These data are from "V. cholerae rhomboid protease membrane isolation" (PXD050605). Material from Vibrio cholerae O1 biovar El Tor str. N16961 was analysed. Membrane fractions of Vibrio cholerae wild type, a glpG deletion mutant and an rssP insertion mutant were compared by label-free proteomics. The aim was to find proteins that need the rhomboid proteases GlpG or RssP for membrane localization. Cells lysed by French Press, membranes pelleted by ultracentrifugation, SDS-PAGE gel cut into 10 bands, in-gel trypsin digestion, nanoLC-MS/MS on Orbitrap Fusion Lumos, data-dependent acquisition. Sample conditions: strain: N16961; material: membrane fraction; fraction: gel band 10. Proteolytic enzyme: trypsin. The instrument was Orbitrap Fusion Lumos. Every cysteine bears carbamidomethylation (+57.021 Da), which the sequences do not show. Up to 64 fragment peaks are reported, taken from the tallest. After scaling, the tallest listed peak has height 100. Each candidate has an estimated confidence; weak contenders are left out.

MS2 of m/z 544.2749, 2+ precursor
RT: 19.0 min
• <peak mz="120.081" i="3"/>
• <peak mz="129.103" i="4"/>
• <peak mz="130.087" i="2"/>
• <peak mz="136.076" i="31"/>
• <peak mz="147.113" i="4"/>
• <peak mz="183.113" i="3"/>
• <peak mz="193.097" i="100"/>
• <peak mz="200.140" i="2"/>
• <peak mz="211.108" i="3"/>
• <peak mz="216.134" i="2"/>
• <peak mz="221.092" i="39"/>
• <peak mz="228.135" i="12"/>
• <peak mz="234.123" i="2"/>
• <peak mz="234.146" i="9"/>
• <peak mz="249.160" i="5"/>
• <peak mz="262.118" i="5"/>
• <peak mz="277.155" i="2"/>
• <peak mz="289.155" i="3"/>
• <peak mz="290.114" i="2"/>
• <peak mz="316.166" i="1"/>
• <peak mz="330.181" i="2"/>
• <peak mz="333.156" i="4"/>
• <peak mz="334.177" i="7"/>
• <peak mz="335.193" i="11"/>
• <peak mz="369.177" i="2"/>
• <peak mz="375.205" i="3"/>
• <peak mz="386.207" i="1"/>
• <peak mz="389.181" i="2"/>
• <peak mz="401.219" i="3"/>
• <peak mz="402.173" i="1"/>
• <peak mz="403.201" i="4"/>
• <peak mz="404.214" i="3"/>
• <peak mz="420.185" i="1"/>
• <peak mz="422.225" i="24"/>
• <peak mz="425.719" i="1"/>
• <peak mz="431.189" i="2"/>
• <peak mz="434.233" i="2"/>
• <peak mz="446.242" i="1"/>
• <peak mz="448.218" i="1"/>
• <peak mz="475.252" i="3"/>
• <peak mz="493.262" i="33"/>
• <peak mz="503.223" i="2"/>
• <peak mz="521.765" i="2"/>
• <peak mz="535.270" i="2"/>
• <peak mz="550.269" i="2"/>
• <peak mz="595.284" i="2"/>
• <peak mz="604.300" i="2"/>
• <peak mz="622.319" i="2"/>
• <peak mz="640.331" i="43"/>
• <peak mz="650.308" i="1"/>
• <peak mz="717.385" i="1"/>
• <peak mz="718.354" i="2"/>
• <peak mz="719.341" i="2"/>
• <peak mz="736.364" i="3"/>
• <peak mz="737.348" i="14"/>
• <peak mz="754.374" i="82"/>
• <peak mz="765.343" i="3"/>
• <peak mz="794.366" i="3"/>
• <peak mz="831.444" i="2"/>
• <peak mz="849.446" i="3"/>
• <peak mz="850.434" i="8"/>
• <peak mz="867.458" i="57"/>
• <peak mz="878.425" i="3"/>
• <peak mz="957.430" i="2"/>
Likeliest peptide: GYLNFASTSK
Confidence in the match: confident, 99%
Modifications: none
Chemical formula: C49H74N12O16
Theoretical neutral mass: 1086.5346 Da
Mass error: +0.6 ppm
Matched intensity: 91%
Bond coverage: 8 of 9
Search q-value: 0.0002
From protein: Acyl protein synthase/acyl-CoA reductase RfbN (VC_0251, Q9KV99)
Observed mass: 1086.535 Da
Order taken from the database: G1-Y2
Annotated peaks: 193.097 is a2; 754.374 is y7; 867.458 is y8; 640.331 is y6; 221.092 is b2; 493.262 is y5; 136.076 is imm. Y; 422.225 is y4; 737.348 is y7-NH3; 228.135 is int(LN); 335.193 is y3; 234.146 is y2; 850.434 is y8-NH3; 334.177 is b3; 262.118 is int(NF); 249.160 is int(YL-CO); 147.113 is y1; 333.156 is int(NFA); 129.103 is y1-H2O; 736.364 is y7-H2O; 120.081 is imm. F; 404.214 is y4-H2O; 849.446 is y8-H2O; 375.205 is int(LNF); 475.252 is y5-H2O; 369.177 is y7-NH3 2+; 622.319 is y6-H2O; 535.270 is parent-H2O 2+; 200.140 is int(LN-CO); 216.134 is y2-H2O; 434.233 is y8 2+; 277.155 is int(YL); 130.087 is y1-NH3; 234.123 is int(NF-CO); 431.189 is b4-NH3; 595.284 is b5; 420.185 is int(NFAS); 425.719 is y8-NH3 2+; 448.218 is b4; 316.166 is b3-H2O; 446.242 is int(LNFA)